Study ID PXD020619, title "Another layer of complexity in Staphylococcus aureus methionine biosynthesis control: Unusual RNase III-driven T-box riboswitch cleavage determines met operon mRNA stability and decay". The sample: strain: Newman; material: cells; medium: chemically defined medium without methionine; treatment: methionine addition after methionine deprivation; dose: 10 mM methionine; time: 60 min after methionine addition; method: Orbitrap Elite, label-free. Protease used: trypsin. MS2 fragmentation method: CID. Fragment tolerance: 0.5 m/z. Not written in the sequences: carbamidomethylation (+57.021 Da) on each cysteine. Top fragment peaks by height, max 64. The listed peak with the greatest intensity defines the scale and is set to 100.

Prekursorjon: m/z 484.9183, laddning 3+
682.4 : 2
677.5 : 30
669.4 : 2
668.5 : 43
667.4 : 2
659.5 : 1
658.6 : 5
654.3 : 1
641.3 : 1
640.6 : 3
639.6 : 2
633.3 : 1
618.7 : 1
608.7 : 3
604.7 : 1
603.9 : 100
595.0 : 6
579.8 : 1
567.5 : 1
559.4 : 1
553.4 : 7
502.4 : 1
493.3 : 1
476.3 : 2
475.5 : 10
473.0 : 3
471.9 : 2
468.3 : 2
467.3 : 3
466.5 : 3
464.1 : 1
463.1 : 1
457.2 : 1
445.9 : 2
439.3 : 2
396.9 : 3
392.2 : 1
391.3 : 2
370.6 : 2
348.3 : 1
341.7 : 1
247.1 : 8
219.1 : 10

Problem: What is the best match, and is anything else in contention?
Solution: VFTYFLDEYKK
Confidence in the match: near certain

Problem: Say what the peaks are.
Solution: a2 at 219.1; b2 at 247.1; y7²⁺ at 471.9; y8²⁺ at 553.4; y9²⁺ at 603.9; b5 at 658.6; b5 isotope at 659.5; y10-H2O²⁺ at 668.5; y10²⁺ at 677.5; y5 at 682.4